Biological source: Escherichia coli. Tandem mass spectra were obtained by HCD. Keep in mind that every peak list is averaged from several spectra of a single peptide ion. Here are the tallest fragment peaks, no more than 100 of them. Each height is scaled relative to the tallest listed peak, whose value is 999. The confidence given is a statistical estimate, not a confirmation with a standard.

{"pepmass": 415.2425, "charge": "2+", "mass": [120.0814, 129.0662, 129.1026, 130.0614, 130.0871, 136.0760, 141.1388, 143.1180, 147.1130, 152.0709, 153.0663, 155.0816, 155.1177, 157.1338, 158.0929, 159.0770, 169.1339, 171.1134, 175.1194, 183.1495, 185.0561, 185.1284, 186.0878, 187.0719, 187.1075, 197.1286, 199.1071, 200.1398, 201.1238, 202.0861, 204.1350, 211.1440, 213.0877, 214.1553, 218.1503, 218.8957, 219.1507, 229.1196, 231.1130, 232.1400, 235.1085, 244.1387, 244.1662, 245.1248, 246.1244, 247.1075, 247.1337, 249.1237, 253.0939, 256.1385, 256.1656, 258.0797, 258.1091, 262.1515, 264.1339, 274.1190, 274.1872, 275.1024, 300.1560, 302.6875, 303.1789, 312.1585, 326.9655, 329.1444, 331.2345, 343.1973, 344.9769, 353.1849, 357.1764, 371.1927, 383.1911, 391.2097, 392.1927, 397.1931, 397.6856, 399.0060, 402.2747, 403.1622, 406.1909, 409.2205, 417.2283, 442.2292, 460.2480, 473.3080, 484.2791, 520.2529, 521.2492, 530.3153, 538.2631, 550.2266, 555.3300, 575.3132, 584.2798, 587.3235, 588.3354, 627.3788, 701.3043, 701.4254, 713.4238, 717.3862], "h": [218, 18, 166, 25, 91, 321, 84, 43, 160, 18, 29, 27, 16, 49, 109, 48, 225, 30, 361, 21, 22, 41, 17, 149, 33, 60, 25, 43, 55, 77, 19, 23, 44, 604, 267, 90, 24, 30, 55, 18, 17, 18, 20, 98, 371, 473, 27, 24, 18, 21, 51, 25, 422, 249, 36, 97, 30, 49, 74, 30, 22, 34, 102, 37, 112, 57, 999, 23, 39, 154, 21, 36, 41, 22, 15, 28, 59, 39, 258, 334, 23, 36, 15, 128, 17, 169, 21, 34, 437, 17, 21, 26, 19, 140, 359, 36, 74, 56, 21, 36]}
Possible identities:
* [+57.0215]-ALDAAIAK, firm
Modified residues: carbamidomethylation on the N-terminus
Calculated monoisotopic mass: 828.4705 Da
Intensity explained: 22%
Order taken from the database: none
What each peak is: {"a(2)": 214.16, "y(6)": 588.34, "y(2)": 218.15, "y(1)-H2O": 129.10, "y(1)": 147.11, "y(5)": 473.31, "y(3)": 331.23, "y(1)-NH3": 130.09, "y(4)": 402.27, "y(7)": 701.43, "y(2)-NH3": 201.12, "y(2)-H2O": 200.14, "b(3)": 357.18, "y(2) M+1": 219.15, "b(1)": 129.07}